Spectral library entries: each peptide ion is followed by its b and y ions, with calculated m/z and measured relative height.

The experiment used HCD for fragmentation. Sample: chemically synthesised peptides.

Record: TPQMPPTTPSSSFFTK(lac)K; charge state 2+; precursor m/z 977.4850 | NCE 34
```
147.11|6 y1;
199.11|8 b2;
327.17|37 b3;
347.23|12 y2;
448.28|10 y3;
458.21|24 b4;
550.78|3 y9²⁺;
555.26|2 b5;
595.34|8 y4;
601.31|1 y10²⁺;
700.36|6 y12²⁺;
742.41|4 y5;
748.89|62 y13²⁺;
753.36|2 b7;
829.45|6 y6;
854.41|4 b8;
916.48|4 y7;
1003.51|3 y8;
1100.56|42 y9;
1201.61|12 y10;
1302.66|8 y11;
1399.71|28 y12;
1496.76|100 y13;
1627.80|6 y14
```

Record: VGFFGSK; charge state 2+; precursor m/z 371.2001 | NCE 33
```
147.11|40 y1;
157.10|19 b2;
234.14|52 y2;
291.17|98 y3;
293.16|1 y5²⁺;
304.17|2 b3;
438.23|88 y4;
585.30|24 y5;
642.32|100 y6
```

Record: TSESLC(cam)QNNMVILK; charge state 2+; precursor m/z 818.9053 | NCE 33
```
147.11|45 y1;
189.09|43 b2;
260.20|55 y2;
318.13|11 b3;
373.28|48 y3;
405.16|19 b4;
472.35|24 y4;
518.25|5 b5;
560.29|9 y9²⁺;
603.39|16 y5;
616.83|1 y10²⁺;
678.28|1 b6;
717.43|17 y6;
831.48|41 y7;
920.38|2 b8;
959.53|34 y8;
1034.42|3 b9;
1119.56|100 y9;
1165.46|6 b10;
1232.65|28 y10;
1264.53|2 b11;
1319.68|36 y11;
1448.72|6 y12;
1490.70|2 b13
```

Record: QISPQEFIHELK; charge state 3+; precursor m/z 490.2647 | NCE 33
```
147.11|67 y1;
242.15|15 b2;
260.20|56 y2;
263.65|21 y4²⁺;
320.19|13 y5²⁺;
329.18|13 b3;
389.24|34 y3;
393.73|13 y6²⁺;
526.30|100 y4;
570.81|82 y9²⁺;
614.32|27 y10²⁺;
639.38|45 y5;
786.45|67 y6;
915.49|82 y7;
1043.55|26 y8
```

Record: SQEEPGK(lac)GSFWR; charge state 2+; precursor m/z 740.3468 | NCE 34
```
175.12|19 y1;
216.10|36 b2;
345.14|15 b3;
361.20|4 y2;
474.18|3 b4;
503.76|16 y8²⁺;
508.27|3 y3;
595.30|4 y4;
652.32|16 y5;
828.37|2 b7;
852.44|4 y6;
909.46|15 y7;
1006.51|100 y8;
1135.55|14 y9;
1264.60|22 y10
```

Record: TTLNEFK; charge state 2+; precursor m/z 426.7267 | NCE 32
```
147.11|25 y1;
203.10|29 b2;
294.18|43 y2;
316.19|2 b3;
325.68|4 y5²⁺;
376.20|4 y6²⁺;
423.22|6 y3;
430.23|2 b4;
537.27|45 y4;
559.27|2 b5;
650.35|100 y5;
706.34|1 b6;
751.40|35 y6
```

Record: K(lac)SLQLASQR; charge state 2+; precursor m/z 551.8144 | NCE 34
```
175.12|80 y1;
288.16|43 b2;
303.18|10 y2;
390.21|27 y3;
401.24|40 b3;
461.25|62 y4;
529.30|7 b4;
574.33|87 y5;
702.39|81 y6;
815.47|100 y7;
902.51|94 y8
```

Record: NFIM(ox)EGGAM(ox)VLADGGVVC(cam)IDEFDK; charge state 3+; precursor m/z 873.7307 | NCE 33
```
147.11|24 y1;
262.12|44 b2;
262.14|30 y2;
375.20|49 b3;
409.21|55 y3;
522.24|27 b4;
538.25|54 y4;
651.28|17 b5;
653.28|64 y5;
765.32|31 b7;
766.36|50 y6;
836.36|78 b8;
983.40|100 b9;
1082.46|64 b10;
1181.55|19 y10;
1238.57|35 y11;
1495.66|6 b15
```

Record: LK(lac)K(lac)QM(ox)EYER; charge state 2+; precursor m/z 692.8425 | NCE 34
```
175.12|43 y1;
304.16|12 y2;
314.21|54 b2;
467.22|20 y3;
514.32|24 b3;
536.24|7 y7²⁺;
596.27|13 y4;
636.30|18 y8²⁺;
743.30|21 y5;
871.36|62 y6;
1071.48|100 y7
```

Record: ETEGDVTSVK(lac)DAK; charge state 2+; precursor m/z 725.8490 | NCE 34
```
147.11|9 y1;
218.15|20 y2;
231.10|16 b2;
333.18|23 y3;
360.14|1 b3;
410.72|1 y7²⁺;
532.19|3 b5;
533.29|48 y4;
631.26|1 b6;
632.36|15 y5;
719.39|50 y6;
820.44|100 y7;
919.51|35 y8;
1034.54|16 y9;
1091.56|46 y10;
1220.60|20 y11
```

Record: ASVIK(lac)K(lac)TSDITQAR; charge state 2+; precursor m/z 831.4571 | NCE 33
```
159.08|2 b2;
175.12|24 y1;
246.16|10 y2;
258.14|26 b3;
371.23|13 b4;
374.21|8 y3;
475.26|28 y4;
571.34|9 b5;
588.35|28 y5;
646.35|8 y10²⁺;
702.89|4 y11²⁺;
703.37|16 y6;
790.41|37 y7;
891.45|100 y8;
1074.57|7 b9;
1091.57|99 y9;
1291.69|63 y10;
1404.77|17 y11
```